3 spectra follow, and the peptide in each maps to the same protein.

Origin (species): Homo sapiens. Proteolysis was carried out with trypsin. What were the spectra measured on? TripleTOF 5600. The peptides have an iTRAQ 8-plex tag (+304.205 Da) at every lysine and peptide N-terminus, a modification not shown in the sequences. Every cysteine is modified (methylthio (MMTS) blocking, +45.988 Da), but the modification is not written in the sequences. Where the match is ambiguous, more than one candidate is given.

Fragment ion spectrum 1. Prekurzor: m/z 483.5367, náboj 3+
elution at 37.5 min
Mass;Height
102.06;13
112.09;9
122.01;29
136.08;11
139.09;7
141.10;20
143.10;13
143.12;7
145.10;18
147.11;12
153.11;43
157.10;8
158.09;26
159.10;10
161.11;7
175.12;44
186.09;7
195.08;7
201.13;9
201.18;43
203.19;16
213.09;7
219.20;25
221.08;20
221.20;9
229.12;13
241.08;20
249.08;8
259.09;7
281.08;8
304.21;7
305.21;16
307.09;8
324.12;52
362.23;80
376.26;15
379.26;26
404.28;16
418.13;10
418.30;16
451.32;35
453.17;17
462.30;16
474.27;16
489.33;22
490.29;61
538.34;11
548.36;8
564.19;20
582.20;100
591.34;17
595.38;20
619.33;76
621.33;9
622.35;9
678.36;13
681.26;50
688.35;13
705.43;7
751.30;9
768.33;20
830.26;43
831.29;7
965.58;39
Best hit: GQECVEECR 0.99
Peaks accounted for: imm. R-NH3 at 112.09, y1-NH3+ at 158.09, y1+ at 175.12, internal-EE-H2O at 241.08, internal-EE at 259.09, y2-NH3+ at 307.09, y2+ at 324.12, b1+ at 362.23, y3+ at 453.17, a2+ at 462.30, b2+ at 490.29, y4-H2O+ at 564.19, y4+ at 582.20, a3+ at 591.34, b3+ at 619.33, y5+ at 681.26, b4-NH3+ at 751.30, b4+ at 768.33, y6+ at 830.26

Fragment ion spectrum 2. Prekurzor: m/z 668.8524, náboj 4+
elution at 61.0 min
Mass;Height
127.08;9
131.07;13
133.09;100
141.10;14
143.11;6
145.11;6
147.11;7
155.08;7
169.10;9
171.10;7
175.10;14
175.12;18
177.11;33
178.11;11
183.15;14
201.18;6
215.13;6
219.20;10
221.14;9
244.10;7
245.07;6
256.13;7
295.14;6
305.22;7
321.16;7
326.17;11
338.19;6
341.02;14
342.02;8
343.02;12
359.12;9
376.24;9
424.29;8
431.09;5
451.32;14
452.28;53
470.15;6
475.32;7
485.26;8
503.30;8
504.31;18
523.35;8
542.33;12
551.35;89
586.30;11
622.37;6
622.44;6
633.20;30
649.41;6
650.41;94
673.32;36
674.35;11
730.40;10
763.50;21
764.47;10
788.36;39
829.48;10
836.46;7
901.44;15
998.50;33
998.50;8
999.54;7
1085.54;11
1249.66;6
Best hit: FVVIQNEDLGPASPLDSTFYR 0.99
Peaks accounted for: internal-GP at 155.08, y1+ at 175.12, internal-NE at 244.10, tag ion at 305.22, y2-NH3+ at 321.16, internal-PLD at 326.17, y2+ at 338.19, internal-NED at 359.12, a1+ at 424.29, b1+ at 452.28, y3+ at 485.26, a2+ at 523.35, b2+ at 551.35, y4+ at 586.30, b3+ at 650.41, y5+ at 673.32, b4+ at 763.50, y6+ at 788.36, y7+ at 901.44, y8+ at 998.50, y9+ at 1085.54, b8+ at 1249.66

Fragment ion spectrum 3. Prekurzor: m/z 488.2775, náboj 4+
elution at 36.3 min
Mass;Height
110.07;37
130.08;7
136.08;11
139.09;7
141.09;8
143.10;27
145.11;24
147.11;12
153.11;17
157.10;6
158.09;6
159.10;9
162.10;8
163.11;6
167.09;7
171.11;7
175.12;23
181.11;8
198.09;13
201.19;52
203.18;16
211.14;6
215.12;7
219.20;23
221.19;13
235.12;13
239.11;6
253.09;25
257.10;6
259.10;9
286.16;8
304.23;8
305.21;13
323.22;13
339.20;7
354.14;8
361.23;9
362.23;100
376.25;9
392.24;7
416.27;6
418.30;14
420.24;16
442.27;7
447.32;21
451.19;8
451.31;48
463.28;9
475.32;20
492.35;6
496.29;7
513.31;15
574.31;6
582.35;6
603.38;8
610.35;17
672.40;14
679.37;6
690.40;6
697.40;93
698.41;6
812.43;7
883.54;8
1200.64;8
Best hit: GLQSLPTHDPSPLQR 0.90
Peaks accounted for: imm. H at 110.07, y1-NH3+ at 158.09, y1+ at 175.12, internal-PLQ at 339.20, internal-THD at 354.14, b1+ at 362.23, y3+ at 416.27, internal-LQSL at 442.27, a2+ at 447.32, internal-PTHD at 451.19, b2+ at 475.32, y4-NH3+ at 496.29, y4+ at 513.31, b3+ at 603.38, b4-H2O+ at 672.40, b4+ at 690.40, y6+ at 697.40, y7+ at 812.43, b6-NH3+ at 883.54

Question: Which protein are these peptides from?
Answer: Receptor tyrosine-protein kinase erbB-2 (ERBB2, P04626).

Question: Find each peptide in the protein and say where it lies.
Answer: GQECVEECR (537-545), FVVIQNEDLGPASPLDSTFYR (986-1006), GLQSLPTHDPSPLQR (1097-1111).

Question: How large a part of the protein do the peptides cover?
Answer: A total of 45 of 1255 residues (4%).